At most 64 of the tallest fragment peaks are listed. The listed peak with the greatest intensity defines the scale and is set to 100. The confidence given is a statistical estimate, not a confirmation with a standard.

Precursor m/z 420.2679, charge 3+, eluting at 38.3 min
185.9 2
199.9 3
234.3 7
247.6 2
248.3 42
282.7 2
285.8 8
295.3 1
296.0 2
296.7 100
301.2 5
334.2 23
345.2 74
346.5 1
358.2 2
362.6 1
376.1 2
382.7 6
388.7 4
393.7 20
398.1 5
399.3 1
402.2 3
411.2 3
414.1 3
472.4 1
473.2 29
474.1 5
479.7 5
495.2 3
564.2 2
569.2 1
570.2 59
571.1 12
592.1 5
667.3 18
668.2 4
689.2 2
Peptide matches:
* [TMT6plex]-APPPPPPK[TMT6plex] - confident
PTMs: a TMT 6/10/11-plex tag on the N-terminus and a TMT 6/10/11-plex tag on K8
Formula: C55[13C]8H101N11[15N]2O13
Calculated mass: 1257.7851 Da
Error: -2.6 ppm
Matched intensity: 91%
Cleavages seen: 7 of 7
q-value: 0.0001
Organism: Homo sapiens
Precursor neutral mass: 1257.782 Da
Order not shown by the fragments: none
Peaks accounted for:
248.3	b3(2+)
285.8	y3(2+)
296.7	b4(2+)
301.2	b1
334.2	y4(2+)
345.2	b5(2+)
376.1	y1
382.7	y5(2+)
393.7	b6(2+)
398.1	b2
473.2	y2
474.1	y2 M+1
479.7	y7(2+)
495.2	b3
570.2	y3
571.1	y3 M+1
592.1	b4
667.3	y4
668.2	y4 M+1

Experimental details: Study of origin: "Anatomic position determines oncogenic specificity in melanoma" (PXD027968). Organism of origin: Homo sapiens. Experimental condition: strain: WM3918; material: melanoma cells; genotype: CRKL overexpression; extract: anti-V5 immunoprecipitation; multiplexed groups: V5-tagged CRKL bait (6 replicates) and untagged CRKL control (5 replicates). The peptides come from proteins digested with trypsin. Precursors were fragmented using CID; instrument: Orbitrap Fusion Lumos. MS2 resolution: low (0.5 m/z tolerance).